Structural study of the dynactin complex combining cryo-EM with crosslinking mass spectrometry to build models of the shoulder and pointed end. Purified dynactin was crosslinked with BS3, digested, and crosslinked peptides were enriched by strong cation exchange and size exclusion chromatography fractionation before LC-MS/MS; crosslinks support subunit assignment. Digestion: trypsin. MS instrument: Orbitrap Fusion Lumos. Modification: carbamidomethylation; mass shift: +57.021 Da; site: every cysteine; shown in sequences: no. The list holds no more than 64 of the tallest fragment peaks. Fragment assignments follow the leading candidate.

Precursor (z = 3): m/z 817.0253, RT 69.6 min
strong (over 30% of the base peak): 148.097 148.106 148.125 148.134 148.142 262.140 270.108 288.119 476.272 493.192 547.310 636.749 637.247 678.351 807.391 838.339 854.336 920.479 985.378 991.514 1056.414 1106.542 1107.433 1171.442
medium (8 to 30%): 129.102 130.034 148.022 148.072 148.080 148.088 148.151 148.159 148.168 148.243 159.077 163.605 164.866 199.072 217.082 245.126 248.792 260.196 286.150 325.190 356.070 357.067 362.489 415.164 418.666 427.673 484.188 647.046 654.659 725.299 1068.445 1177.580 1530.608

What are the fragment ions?
- y1-H2O, 129.102
- DT-H2O internal, 199.072
- DT internal, 217.082
- y2, 262.140
- ADT-H2O internal, 270.108
- b2, 286.150
- ADT internal, 288.119
- b6-H2O^2, 418.666
- b6^2, 427.673
- y4, 476.272
- b7-H2O^2, 484.188
- b7^2, 493.192
- y5, 547.310
- b10^2, 636.749
- b10^2 M+1, 637.247
- y6, 678.351
- b5, 725.299
- y7, 807.391
- b6, 854.336
- y8, 920.479
- b7, 985.378
- y9, 991.514
- b8, 1056.414
- y10, 1106.542
- b9, 1171.442
- y11, 1177.580

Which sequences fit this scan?
- ERYM[+15.9949]EEMADTADAIEMATLDK: confident, 98%

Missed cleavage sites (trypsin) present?
The missed-cleavage count is 1, with no cut after R2.